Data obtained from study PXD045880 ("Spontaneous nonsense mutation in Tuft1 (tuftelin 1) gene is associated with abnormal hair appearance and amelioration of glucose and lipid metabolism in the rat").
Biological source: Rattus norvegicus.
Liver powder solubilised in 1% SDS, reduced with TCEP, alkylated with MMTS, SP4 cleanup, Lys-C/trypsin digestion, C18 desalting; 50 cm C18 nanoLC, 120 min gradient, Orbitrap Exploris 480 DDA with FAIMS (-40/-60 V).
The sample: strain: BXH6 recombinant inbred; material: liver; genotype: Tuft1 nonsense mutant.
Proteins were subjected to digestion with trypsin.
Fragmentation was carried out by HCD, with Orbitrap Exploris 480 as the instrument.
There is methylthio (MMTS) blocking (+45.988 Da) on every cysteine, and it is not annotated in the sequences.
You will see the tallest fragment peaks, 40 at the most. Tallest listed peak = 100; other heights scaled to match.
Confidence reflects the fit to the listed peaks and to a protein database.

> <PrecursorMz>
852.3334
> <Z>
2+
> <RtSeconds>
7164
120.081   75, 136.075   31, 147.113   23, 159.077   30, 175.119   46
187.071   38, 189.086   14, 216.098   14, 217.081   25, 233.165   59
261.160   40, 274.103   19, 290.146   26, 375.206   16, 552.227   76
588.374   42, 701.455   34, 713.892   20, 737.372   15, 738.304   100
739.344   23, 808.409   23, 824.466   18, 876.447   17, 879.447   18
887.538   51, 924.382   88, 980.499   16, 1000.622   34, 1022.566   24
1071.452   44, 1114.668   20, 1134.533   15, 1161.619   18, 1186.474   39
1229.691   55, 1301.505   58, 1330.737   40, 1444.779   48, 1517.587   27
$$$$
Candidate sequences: {"GESEDDFWWCIDR": 0.99}
Theoretical neutral mass: 1702.6392 Da
Ion assignments: {"175.119": "y1", "290.146": "y2", "552.227": "y4", "738.304": "y5", "924.382": "y6", "1071.452": "y7", "1186.474": "y8", "1301.505": "y9", "1517.587": "y11", "187.071": "b2", "274.103": "b3", "159.077": "a2", "189.086": "ES-28 internal", "217.081": "ES internal", "120.081": "F immonium"}